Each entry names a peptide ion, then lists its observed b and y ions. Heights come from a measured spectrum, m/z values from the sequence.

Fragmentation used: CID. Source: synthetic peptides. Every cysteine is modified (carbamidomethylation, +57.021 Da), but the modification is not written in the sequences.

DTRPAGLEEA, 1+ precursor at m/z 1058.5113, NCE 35
686.336[4] y7
840.421[5] b8
842.437[1] y8
943.484[100] y9
969.464[7] b9

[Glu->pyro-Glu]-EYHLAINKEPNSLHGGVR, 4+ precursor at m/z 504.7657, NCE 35
175.119[2] y1
263.126[14] b4(2+)
312.839[3] y9(3+)
319.690[1] y6(2+)
331.209[2] y3
363.206[4] y7(2+)
388.230[24] y4
393.205[3] b10(3+)
398.551[4] y11(3+)
412.162[24] b3
420.228[4] y8(2+)
431.219[3] b11(3+)
436.565[20] y12(3+)
460.230[10] b12(3+)
468.754[100] y9(2+)
474.260[7] y13(3+)
476.256[1] b8(2+)
497.925[19] b13(3+)
525.289[39] y5
533.275[10] y10(2+)
535.634[21] y15(3+)
540.777[19] b9(2+)
543.611[8] b14(3+)
562.618[1] b15(3+)
581.625[4] b16(3+)
589.304[1] b10(2+)
596.283[16] b5
597.323[12] y11(2+)
614.648[1] b17(3+)
638.373[2] y6
646.325[4] b11(2+)
654.344[6] y12(2+)
689.841[6] b12(2+)
709.367[13] b6
710.886[6] y13(2+)
725.405[4] y7
746.405[6] y14(2+)
823.410[7] b7
936.501[2] y9
951.505[3] b8
953.008[2] y17(2+)

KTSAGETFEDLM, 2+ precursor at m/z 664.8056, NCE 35
263.142[6] y2
317.182[1] b3
378.169[5] y3
388.219[4] b4
445.241[3] b5
476.225[2] b9(2+)
507.212[8] y4
533.738[27] b10(2+)
574.283[23] b6
590.280[100] b11(2+)
654.280[7] y5
675.331[8] b7
755.328[12] y6
822.399[15] b8
884.371[1] y7
941.392[5] y8
951.442[20] b9
1012.429[4] y9
1066.469[35] b10
1099.461[3] y10
1179.553[39] b11

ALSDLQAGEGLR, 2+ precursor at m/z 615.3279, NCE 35
185.128[7] b2
272.160[7] b3
288.203[7] y2
345.224[37] y3
387.187[20] b4
422.238[7] y8(2+)
474.267[17] y4
479.751[10] y9(2+)
500.271[37] b5
523.267[50] y10(2+)
531.289[93] y5
579.809[27] y11(2+)
602.326[97] y6
628.330[17] b6
699.367[40] b7
730.384[100] y7
756.389[10] b8
843.468[23] y8
885.431[20] b9
942.453[7] b10
958.495[17] y9
1045.527[57] y10
1055.537[20] b11

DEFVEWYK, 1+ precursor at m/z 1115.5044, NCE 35
392.145[27] b3
491.214[22] b4
496.255[74] y3
620.256[48] b5
625.298[54] y4
724.366[27] y5
806.336[68] b6
871.435[68] y6
969.399[56] b7
1000.477[100] y7

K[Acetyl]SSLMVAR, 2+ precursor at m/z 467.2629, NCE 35
175.119[8] y1
229.634[15] b4(2+)
246.156[24] y2
258.145[35] b2
344.689[1] b6(2+)
345.224[40] y3
458.261[76] b4
476.265[36] y4
589.349[28] y5
676.381[100] y6
688.370[9] b6
759.407[3] b7
763.413[20] y7

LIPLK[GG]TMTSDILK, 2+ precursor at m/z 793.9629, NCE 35
550.313[2] b9(2+)
575.340[2] y5
680.879[100] y11(2+)
737.421[2] y12(2+)
908.476[3] y8
1150.614[1] y9
1360.750[3] y11